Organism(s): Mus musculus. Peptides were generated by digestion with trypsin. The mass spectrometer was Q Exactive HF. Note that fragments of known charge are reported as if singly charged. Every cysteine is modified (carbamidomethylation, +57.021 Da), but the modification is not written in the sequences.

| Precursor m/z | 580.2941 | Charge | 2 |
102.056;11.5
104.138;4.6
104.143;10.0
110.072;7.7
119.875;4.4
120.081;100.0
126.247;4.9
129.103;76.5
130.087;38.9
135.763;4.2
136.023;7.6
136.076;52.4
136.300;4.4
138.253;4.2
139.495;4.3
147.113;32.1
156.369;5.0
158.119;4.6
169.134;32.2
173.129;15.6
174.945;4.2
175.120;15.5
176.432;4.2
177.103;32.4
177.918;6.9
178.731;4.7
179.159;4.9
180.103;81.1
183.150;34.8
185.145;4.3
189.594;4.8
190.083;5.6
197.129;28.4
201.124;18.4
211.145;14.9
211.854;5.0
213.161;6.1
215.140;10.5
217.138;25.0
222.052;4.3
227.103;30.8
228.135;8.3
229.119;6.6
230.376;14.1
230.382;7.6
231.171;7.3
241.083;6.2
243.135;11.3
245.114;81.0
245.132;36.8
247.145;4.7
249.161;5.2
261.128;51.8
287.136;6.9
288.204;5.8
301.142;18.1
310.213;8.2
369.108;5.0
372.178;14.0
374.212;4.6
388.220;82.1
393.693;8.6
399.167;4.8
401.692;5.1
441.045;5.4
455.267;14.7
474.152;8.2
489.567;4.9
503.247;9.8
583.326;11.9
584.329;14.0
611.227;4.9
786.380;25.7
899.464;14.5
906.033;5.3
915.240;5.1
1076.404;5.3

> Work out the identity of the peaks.
147.113 -> y1; 388.220 -> y4; 503.247 -> y5; 786.380 -> y7; 393.693 -> y7(2+); 899.464 -> y8; 261.128 -> b2; 374.212 -> b3; 129.103 -> y1-H2O; 130.087 -> y1-NH3; 197.129 -> b2-CH4SO; 310.213 -> b3-CH4SO; 399.167 -> PWD internal

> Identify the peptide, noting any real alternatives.
IM[Oxidation]LPWDPSGK (prob. 0.99)

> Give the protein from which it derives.
Small ribosomal subunit protein uS3 (Rps3, P62908), residues 188 to 197.